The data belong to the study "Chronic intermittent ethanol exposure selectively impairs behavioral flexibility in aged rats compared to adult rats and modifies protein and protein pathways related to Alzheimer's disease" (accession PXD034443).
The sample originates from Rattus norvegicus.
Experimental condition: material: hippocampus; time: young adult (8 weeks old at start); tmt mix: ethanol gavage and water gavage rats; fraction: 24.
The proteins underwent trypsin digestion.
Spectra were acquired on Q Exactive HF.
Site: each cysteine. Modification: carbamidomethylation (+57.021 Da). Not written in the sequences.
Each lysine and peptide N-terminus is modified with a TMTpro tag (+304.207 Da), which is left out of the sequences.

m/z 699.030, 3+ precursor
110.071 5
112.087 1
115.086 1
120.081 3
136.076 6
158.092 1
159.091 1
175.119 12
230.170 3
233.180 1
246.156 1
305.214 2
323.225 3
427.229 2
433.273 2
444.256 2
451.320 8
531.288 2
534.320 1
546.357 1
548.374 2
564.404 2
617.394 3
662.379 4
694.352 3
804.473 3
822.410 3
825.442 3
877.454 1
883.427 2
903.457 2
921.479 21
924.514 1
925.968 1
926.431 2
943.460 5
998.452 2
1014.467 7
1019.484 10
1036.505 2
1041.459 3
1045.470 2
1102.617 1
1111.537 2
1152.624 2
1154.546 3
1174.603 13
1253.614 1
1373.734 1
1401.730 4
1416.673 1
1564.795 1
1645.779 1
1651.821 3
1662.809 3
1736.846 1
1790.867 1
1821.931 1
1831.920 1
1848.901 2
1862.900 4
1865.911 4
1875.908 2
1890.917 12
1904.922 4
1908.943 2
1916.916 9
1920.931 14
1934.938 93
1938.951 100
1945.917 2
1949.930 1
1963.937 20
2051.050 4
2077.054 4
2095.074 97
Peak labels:
2095.07	parent
921.48	y(8)
1174.60	b(7)
175.12	y(1)
136.08	imm Y
1401.73	b(9)
662.38	b(3)
1662.81	y(14)
1041.46	y(9)-NH3
1154.55	y(10)-NH3
694.35	y(6)
825.44	b(4)
1651.82	b(11)
822.41	y(7)
305.21	tag ion
433.27	b(1)
444.26	y(4)
531.29	y(5)
427.23	y(4)-NH3
1253.61	y(11)-NH3
534.32	b(2)
1416.67	y(12)-NH3
158.09	y(1)-NH3
1564.80	b(10)
1645.78	y(14)-NH3
112.09	imm R-NH3
924.51	b(5)
246.16	y(2)
1831.92	b(13)-H2O
1373.73	a(9)
Best match: QTQYVLDVQYSPTAR with a sodium ion in place of a proton (+21.982 Da) (unlocalised) - fairly confident, 90%
Protein's organism: Rattus norvegicus